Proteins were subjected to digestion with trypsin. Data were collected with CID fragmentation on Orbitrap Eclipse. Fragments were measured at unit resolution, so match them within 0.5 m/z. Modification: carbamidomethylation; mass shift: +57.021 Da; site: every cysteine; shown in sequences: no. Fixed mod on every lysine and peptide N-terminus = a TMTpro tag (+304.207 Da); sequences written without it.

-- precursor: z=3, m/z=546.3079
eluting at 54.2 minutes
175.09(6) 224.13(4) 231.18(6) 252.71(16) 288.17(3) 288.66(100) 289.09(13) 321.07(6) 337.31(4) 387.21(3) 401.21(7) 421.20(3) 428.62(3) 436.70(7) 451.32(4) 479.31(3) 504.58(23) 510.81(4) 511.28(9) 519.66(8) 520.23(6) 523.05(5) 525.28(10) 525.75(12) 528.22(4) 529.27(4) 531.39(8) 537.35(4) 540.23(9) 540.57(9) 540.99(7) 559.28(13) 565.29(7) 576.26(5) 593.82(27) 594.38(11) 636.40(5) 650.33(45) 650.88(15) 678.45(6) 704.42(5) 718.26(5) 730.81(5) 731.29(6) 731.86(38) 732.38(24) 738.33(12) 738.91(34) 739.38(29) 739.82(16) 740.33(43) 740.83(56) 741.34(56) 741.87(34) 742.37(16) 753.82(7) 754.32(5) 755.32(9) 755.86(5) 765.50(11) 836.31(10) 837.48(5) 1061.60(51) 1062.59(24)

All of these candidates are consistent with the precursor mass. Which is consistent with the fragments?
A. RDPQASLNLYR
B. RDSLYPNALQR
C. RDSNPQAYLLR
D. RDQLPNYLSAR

Selected: A, RDPQASLNLYR. Compare the matched b and y ions: 17 for A, 7 for B, 10 for C and 9 for D.

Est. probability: 0.99
Peak identities: b2^2+ at 288.66; y9 at 1061.60; b9^2+ at 650.33; b10^2+ at 731.86; b8^2+ at 593.82; y9 isotope at 1062.59; b2-17 at 559.28; y6 at 765.50; y7 at 836.31; prec-18^3+ at 540.57; y9^2+ at 531.39; b4^2+ at 401.21; y4 at 565.29; b5^2+ at 436.70; y1 at 175.09; b1^2+ at 231.18; y5 at 678.45; b2 at 576.26; y7 isotope at 837.48; b3^2+ at 337.31; y3 at 451.32